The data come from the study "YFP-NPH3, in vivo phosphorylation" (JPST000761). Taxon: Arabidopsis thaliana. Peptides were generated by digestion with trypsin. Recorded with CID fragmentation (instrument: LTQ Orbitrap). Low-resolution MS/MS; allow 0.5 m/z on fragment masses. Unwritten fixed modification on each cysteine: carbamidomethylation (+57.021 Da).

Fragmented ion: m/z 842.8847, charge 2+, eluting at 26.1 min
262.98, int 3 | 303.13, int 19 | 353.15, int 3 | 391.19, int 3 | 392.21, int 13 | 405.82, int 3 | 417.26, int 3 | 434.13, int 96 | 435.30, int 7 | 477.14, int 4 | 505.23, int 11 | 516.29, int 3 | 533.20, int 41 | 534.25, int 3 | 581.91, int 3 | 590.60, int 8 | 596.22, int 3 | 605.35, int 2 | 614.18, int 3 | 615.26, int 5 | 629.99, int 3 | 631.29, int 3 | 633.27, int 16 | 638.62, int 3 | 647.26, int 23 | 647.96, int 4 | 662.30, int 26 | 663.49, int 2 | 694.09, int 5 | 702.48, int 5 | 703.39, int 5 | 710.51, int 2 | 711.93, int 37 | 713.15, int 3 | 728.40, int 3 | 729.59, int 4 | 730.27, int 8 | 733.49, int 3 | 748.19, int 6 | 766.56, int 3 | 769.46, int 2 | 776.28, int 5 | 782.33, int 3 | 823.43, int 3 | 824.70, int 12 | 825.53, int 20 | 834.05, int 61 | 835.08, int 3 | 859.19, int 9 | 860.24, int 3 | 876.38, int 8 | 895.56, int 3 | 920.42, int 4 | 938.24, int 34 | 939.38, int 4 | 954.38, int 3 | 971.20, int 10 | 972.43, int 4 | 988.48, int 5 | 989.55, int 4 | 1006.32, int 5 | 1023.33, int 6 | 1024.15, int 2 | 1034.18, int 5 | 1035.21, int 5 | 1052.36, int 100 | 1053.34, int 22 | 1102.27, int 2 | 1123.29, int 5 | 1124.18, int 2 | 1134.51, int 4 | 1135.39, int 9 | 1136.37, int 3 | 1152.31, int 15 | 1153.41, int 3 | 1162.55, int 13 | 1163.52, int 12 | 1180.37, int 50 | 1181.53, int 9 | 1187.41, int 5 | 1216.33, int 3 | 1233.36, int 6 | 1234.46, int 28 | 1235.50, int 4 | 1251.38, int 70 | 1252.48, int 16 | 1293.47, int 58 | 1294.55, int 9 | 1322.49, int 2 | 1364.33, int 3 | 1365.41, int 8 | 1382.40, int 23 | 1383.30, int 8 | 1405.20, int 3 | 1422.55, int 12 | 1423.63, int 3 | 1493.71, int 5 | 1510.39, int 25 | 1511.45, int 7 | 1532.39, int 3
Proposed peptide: YVELQNEM(ox)EVMQR
Posterior probability: 99%
Elemental formula: C70H113N19O25S2; Calculated monoisotopic mass: 1683.7596 Da; Precursor mass error: -2.8 ppm; Explained intensity: 82%; Bonds covered: 11 of 12; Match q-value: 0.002; Neutral mass: 1683.755 Da
Assigned peaks: 262.98: b2, 303.13: y2, 392.21: b3, 434.13: y3, 435.30: y3 iso1, 477.14: a4, 505.23: b4, 533.20: y4, 534.25: y4 iso1, 590.60: y9²⁺, 605.35: a5, 615.26: b5-H2O, 633.27: b5, 647.26: y10²⁺, 662.30: y5, 663.49: y5 iso1, 711.93: y11²⁺, 730.27: b6-NH3, 834.05: precursor-H2O²⁺, 859.19: b7-NH3, 860.24: b7-NH3 iso1, 876.38: b7, 920.42: y7-H2O, 938.24: y7, 939.38: y7 iso1, 1006.32: b8-NH3, 1023.33: b8, 1024.15: b8 iso1, 1052.36: y8, 1053.34: y8 iso1, 1134.51: b9-H2O, 1135.39: b9-NH3, 1136.37: b9-NH3 iso1, 1152.31: b9, 1153.41: b9 iso1, 1162.55: y9-H2O, 1180.37: y9, 1181.53: y9 iso1, 1234.46: b10-NH3, 1235.50: b10-NH3 iso1, 1251.38: b10, 1252.48: b10 iso1, 1293.47: y10, 1294.55: y10 iso1, 1365.41: b11-NH3, 1382.40: b11, 1383.30: b11 iso1, 1422.55: y11, 1423.63: y11 iso1, 1510.39: b12, 1511.45: b12 iso1